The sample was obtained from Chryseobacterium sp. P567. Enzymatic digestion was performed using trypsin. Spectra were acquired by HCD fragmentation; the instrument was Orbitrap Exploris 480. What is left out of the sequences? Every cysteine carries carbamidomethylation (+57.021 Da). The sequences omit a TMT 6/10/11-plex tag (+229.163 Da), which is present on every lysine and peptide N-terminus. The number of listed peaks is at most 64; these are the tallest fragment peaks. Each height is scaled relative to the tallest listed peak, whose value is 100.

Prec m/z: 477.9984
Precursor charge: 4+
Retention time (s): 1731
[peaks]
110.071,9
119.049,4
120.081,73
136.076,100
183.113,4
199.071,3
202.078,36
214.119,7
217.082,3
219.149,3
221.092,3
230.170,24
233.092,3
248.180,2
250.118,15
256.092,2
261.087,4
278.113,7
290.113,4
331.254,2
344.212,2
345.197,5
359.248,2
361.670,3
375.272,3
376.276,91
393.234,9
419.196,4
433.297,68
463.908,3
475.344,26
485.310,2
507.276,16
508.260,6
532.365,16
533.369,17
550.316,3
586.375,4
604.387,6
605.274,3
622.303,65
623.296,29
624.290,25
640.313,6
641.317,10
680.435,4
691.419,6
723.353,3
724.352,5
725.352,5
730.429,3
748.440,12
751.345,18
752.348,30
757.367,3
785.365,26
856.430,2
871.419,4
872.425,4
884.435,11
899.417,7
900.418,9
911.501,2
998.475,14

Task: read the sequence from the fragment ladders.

Precursor record: m/z 477.9984 | charge 4+ | neutral mass 1907.964 Da.

y ladder from the C-terminus, baseline water + proton = 19.018:
y1 376.276: +357.258 = K(+229.16)
y2 475.344: +99.068 = V
y3 604.387: +129.043 = E
y4 691.419: +87.032 = S
y5 748.440: +57.021 = G
y6 911.501: +163.061 = Y
Going from the last y ion to the whole peptide (MH+): 997.47 = residues left unassigned

b fragments, read from the N-terminus, starting with one proton (1.007):
b1 393.234: +392.227 = Y with the terminal +229.16
b2 507.276: +114.042 = N
b3 622.303: +115.027 = D
b4 785.365: +163.062 = Y
b5 884.435: +99.070 = V
b6 998.475: +114.040 = N

Spectrum assigned to YNDYVNYGSEVK (calc. 1907.967 Da).

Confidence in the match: firm
Ions assigned: 136.076 -> immonium Y, 199.071 -> internal-SE-H2O, 214.119 -> internal-VN, 217.082 -> internal-SE, 221.092 -> internal-YG, 230.170 -> tag ion, 250.118 -> internal-NY-CO, 278.113 -> internal-NY, 359.248 -> y1-NH3+, 376.276 -> y1+, 393.234 -> b1+, 475.344 -> y2+, 507.276 -> b2+, 586.375 -> y3-H2O+, 604.387 -> y3+, 605.274 -> b3-NH3+, 622.303 -> b3+, 691.419 -> y4+, 730.429 -> y5-H2O+, 748.440 -> y5+, 757.367 -> a4+, 785.365 -> b4+, 884.435 -> b5+, 911.501 -> y6+, 998.475 -> b6+